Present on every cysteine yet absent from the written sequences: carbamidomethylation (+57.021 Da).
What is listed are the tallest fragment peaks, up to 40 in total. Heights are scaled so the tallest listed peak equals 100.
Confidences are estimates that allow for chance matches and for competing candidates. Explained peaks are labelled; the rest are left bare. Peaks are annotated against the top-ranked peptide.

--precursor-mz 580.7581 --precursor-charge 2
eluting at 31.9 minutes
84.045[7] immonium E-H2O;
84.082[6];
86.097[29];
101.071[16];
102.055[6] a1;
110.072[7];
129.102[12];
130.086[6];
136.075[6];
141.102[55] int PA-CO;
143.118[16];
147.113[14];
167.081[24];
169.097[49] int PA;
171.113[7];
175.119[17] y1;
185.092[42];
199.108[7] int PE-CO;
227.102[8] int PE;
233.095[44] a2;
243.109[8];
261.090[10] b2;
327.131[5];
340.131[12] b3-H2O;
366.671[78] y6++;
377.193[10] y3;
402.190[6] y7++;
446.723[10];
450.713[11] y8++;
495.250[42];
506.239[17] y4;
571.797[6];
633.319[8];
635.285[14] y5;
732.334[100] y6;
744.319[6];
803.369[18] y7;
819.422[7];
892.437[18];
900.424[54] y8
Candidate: EMPAPEEAMR
How sure: very strong, 99%
Chemical formula: C47H77N13O17S2
Theoretical neutral mass: 1159.5002 Da
Precursor mass error: +1.3 ppm
Share of listed intensity explained: 64%
Cleavages seen: 7 of 9
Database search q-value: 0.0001
Protein match: ATP-dependent helicase, DEAD/DEAH-box family (dedA, Q1D015)
Measured neutral mass: 1159.502 Da
Order taken from the database: E1-M2, A8-M9

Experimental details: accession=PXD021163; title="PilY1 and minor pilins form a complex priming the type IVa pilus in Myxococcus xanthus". Derived from Myxococcus xanthus DK 1622. Conditions of this sample: strain: DK1622 derivative. The sample was digested using trypsin. The spectra were recorded on Q Exactive.